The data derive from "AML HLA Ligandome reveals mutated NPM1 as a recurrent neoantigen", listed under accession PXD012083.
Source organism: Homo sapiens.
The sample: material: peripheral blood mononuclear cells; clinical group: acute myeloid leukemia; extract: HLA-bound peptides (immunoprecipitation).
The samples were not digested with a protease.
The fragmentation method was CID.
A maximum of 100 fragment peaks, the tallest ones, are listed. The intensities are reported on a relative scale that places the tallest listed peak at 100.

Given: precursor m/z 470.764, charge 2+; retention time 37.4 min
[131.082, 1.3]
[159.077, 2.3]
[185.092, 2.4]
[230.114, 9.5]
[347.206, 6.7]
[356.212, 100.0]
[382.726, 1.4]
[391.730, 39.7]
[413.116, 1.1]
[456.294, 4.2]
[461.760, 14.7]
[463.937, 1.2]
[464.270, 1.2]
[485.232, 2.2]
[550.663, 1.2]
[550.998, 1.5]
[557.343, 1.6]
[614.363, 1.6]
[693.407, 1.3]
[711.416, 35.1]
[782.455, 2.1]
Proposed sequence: SAAPGTPLAR
Estimated confidence: 99%
Modifications: none | Theoretical neutral mass: 939.5138 Da | Share of listed intensity explained: 96% | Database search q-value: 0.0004 | Source protein: mRNA decay activator protein ZFP36 (ZFP36, P26651) | Protein positions: 233-242 | Taxon: Homo sapiens | Stretches of unproven order: S1-A2, P7-R10
Peak annotations: {"a2": 131.082, "b2": 159.077, "b3": 230.114, "y7-H2O++": 347.206, "y7++": 356.212, "y8-H2O++": 382.726, "y8++": 391.730, "y4": 456.294, "precursor-H2O++": 461.760, "b6": 485.232, "y5": 557.343, "y6": 614.363, "y7-H2O": 693.407, "y7": 711.416, "y8": 782.455}